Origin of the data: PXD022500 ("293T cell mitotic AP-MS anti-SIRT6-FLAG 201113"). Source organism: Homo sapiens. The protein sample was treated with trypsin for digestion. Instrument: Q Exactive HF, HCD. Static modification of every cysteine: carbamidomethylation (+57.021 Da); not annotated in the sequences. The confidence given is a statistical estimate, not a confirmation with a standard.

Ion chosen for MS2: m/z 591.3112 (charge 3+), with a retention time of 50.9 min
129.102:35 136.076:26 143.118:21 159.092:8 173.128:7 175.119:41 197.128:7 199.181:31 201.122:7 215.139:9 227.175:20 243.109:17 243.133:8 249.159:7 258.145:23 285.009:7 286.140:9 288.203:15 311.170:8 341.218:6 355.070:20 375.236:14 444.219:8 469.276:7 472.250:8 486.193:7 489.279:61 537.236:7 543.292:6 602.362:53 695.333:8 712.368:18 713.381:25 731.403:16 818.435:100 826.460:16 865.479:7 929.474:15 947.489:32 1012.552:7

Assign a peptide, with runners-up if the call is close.
LLNQENIESELNSLR
Confidence: 99%

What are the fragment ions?
ion	m/z
internal SL-CO	173.128
y1	175.119
a2	199.181
internal SL	201.122
internal IE-CO	215.139
b2	227.175
internal NQ	243.109
internal IE	243.133
y2	288.203
b3	341.218
y3	375.236
b4	469.276
y4-NH3	472.250
internal NQEN	486.193
y4	489.279
y5	602.362
b6-NH3	695.333
b6	712.368
y6	731.403
y7	818.435
y8-H2O	929.474

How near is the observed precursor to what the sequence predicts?
m/z (calc) = 591.3110; error = +0.3 ppm.

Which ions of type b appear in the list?
b2, b3, b4 and b6.

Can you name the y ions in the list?
y1, y2, y3, y4, y5, y6 and y7.